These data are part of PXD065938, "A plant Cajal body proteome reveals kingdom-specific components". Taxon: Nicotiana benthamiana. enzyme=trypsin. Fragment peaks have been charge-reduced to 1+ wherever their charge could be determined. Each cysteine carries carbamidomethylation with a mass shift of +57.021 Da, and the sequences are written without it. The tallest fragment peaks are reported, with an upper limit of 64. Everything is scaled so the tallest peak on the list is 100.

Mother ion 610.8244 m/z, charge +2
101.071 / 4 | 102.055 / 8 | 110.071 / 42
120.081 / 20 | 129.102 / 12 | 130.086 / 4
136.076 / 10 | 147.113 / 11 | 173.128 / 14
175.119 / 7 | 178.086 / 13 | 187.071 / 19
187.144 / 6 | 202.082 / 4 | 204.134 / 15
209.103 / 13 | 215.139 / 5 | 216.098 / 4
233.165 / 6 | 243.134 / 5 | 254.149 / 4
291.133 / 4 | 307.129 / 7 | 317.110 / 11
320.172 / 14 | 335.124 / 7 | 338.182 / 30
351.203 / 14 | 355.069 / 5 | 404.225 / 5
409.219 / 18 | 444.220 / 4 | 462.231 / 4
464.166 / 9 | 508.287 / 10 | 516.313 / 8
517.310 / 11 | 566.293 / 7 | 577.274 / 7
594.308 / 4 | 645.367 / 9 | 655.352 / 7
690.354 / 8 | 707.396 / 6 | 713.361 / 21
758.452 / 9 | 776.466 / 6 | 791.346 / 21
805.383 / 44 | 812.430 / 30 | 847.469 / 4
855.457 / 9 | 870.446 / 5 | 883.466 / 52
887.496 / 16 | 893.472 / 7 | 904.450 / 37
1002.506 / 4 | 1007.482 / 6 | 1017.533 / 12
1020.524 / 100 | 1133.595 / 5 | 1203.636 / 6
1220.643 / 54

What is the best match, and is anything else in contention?
SLHAVFSQFGK
ID confidence: 99%

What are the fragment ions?
- imm Q, 101.07
- imm H, 110.07
- imm F, 120.08
- y1-H2O+, 129.10
- y1-NH3+, 130.09
- y1+, 147.11
- a2+, 173.13
- y2+, 204.13
- internal-HA, 209.10
- internal-SQ, 216.10
- b3-H2O+, 320.17
- b3+, 338.18
- y3+, 351.20
- b4+, 409.22
- y4-NH3+, 462.23
- b5+, 508.29
- y5+, 566.29
- b6+, 655.35
- y6+, 713.36
- y7+, 812.43
- b8+, 870.45
- y8+, 883.47
- y9-H2O+, 1002.51
- y9+, 1020.52
- precursor+, 1220.64

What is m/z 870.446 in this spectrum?
Ion b8+ is the peak at m/z 870.446: the first 8 residues (SLHAVFSQ), charge 1+.

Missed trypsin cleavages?
None were missed.